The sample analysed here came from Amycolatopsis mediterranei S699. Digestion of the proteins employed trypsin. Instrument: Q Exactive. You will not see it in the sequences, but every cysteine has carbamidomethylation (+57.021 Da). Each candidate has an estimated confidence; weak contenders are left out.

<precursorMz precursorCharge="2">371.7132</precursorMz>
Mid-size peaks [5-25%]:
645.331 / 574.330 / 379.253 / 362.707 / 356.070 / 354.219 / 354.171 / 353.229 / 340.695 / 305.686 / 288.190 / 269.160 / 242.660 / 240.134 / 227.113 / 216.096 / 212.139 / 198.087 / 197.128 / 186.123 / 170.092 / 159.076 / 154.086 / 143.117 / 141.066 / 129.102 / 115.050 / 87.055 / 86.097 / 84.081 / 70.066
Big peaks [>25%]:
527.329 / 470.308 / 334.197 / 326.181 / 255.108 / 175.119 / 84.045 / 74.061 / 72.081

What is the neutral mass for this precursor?
741.412 Da = 2 × (m/z − 1.00728).

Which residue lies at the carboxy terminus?
Arginine, R.

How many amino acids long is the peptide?
Length: 8 residues.

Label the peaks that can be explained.
70.066 is imm. P; 72.081 is imm. V; 74.061 is imm. T; 87.055 is a2; 115.050 is b2; 141.066 is internal-GT-H2O; 159.076 is internal-GT; 175.119 is y1; 197.128 is internal-VP; 198.087 is b3-H2O; 216.096 is b3; 255.108 is b4-H2O; 305.686 is y6-H2O++; 334.197 is y7-H2O++; 353.229 is y3-H2O; 362.707 is p-H2O++; 470.308 is y4; 527.329 is y5

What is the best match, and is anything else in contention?
GGTGVPVR - very strong, 98%

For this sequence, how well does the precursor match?
Calculated m/z 371.7139 implies an error of -2.0 ppm.

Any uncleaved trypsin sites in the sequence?
No missed cleavages.

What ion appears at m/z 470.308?
mz=470.308; ion=y4; description=the last 4 residues (VPVR), charge 1+

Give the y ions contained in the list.
y1, y4 and y5.